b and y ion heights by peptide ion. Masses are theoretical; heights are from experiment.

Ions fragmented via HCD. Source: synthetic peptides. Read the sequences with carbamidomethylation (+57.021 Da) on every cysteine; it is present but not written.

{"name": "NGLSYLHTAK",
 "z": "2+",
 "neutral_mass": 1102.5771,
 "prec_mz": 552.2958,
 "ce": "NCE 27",
 "peaks": [[147.113,5,"y1"],[172.072,35,"b2"],[218.150,4,"y2"],[285.156,41,"b3"],[319.198,10,"y3"],[366.706,1,"y6^2+"],[372.188,7,"b4"],[410.222,6,"y7^2+"],[456.257,14,"y4"],[466.764,11,"y8^2+"],[495.274,20,"y9^2+"],[569.341,14,"y5"],[732.404,23,"y6"],[785.394,3,"b7"],[819.436,100,"y7"],[886.442,2,"b8"],[932.520,10,"y8"],[957.479,2,"b9"],[989.541,4,"y9"]]}

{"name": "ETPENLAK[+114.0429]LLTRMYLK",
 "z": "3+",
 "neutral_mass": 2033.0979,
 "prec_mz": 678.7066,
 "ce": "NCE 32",
 "peaks": [[147.113,19,"y1"],[231.098,15,"b2"],[260.197,10,"y2"],[423.260,5,"y3"],[462.770,3,"y7^2+"],[519.312,4,"y8^2+"],[554.301,4,"y4"],[640.381,9,"y9^2+"],[675.900,29,"y10^2+"],[710.402,6,"y5"],[732.442,19,"y11^2+"],[789.463,51,"y12^2+"],[811.449,14,"y6"],[853.985,46,"y13^2+"],[902.511,100,"y14^2+"],[924.534,14,"y7"],[1037.618,13,"y8"],[1279.755,5,"y9"]]}

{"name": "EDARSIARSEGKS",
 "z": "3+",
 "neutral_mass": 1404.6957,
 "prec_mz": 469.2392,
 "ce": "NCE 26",
 "peaks": [[106.050,27,"y1"],[245.077,5,"b2"],[291.166,6,"y3"],[367.693,2,"y7^2+"],[450.238,6,"b8^2+"],[467.751,5,"y9^2+"],[507.241,3,"y5"],[558.276,33,"b10^2+"],[581.320,17,"y11^2+"],[586.786,44,"b11^2+"],[638.834,2,"y12^2+"],[650.834,100,"b12^2+"]]}